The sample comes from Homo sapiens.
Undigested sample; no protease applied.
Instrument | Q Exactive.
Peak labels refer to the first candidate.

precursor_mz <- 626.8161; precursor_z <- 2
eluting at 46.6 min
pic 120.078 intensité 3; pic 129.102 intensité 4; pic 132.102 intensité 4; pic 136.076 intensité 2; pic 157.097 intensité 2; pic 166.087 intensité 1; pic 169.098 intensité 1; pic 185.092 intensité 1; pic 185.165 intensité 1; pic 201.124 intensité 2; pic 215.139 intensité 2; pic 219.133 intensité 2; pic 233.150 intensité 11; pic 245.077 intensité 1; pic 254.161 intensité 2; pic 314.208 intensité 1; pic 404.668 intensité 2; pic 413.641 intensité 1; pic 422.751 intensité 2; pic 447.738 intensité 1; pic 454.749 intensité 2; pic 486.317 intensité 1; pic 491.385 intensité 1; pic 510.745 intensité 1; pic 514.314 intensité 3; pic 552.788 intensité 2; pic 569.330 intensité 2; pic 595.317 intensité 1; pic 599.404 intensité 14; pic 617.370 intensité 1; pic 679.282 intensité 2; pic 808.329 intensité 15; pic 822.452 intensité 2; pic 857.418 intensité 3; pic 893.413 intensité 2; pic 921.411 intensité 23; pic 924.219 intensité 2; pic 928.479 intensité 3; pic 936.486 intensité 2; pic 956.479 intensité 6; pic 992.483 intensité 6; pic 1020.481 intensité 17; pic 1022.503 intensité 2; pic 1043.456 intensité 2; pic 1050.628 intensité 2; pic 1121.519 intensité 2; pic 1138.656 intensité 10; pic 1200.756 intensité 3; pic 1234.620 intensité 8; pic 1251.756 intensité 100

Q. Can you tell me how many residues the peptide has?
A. 10 amino acid residues.

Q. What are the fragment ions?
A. y1 +L (132.102), y2 +T (233.150), b2 +RP (254.161), b5 +YM(ox)D (679.282), b6 +E (808.329), b6^2+ (404.668), b7 +I (921.411), b8 +V (1020.481), b8^2+ (510.745), b9 +T (1121.519), y2-H2O (215.139), y3-H2O (314.208), b7-CH4SO (857.418), b8-CH4SO (956.479), a7 (893.413), a8 (992.483), imm(Y) (136.076)

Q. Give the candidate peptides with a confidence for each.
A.
1) RPYM(ox)DEIVTL - very high

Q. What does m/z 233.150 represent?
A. For m/z 233.150, the assignment is y2: the last 2 residues (TL), charge 1+.

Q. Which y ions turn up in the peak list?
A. y1 and y2.

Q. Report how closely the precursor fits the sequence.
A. The mass error is +0.6 ppm, as the calculated m/z is 626.8157.

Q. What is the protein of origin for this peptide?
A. Serine/threonine-protein kinase mTOR (MTOR, P42345), residues 1028 to 1037.